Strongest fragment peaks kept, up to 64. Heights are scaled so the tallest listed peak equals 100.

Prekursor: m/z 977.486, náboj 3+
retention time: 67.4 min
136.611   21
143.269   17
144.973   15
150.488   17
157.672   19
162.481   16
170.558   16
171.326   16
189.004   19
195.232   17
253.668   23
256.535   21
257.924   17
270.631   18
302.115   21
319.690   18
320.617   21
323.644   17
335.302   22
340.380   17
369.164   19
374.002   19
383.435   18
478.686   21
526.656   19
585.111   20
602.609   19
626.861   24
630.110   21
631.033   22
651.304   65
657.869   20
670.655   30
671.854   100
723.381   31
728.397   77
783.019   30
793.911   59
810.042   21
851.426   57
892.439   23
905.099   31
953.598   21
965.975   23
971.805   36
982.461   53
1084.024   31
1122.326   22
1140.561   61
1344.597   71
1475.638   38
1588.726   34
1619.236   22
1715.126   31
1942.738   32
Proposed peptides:
1) SLGHTVDKVEYIIMGGTFMSLPESYR: good, 90%
PTMs: none
Formula: C131H204N32O40S2
Theoretical neutral mass: 2929.4354 Da
Explained intensity: 46%
Bonds covered: 7 of 25
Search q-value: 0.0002
Source protein: Elongator complex protein 3 (elp3, O14023)
Protein's organism: Schizosaccharomyces pombe
Stretches of unproven order: S1-I12, G15-F18, P22-R26
Identified fragments: b12²⁺ at 671.854; b13²⁺ at 728.397; y12 at 1344.597; y5 at 651.304; b21²⁺ at 1140.561; b14²⁺ at 793.911; y7 at 851.426; y8 at 982.461; y13 at 1475.638; p-NH3³⁺ at 971.805; y14 at 1588.726; b20²⁺ at 1084.024; b18-H2O²⁺ at 965.975; b17-H2O²⁺ at 892.439

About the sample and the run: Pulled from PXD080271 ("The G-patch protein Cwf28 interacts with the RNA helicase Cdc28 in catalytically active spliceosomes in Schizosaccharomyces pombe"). The biological material was derived from Schizosaccharomyces pombe. Sample conditions: strain: h- cwf28-TAP::KanMX4; genotype: Cwf28 C-terminally TAP-tagged; material: tandem affinity purification eluate from cells; treatment: bait: Cwf28-TAP; medium: YE + 5S, 32 °C; extract: tandem affinity purification, tryptic digest. Digest: trypsin. Spectra were recorded on LTQ Orbitrap Elite using HCD fragmentation.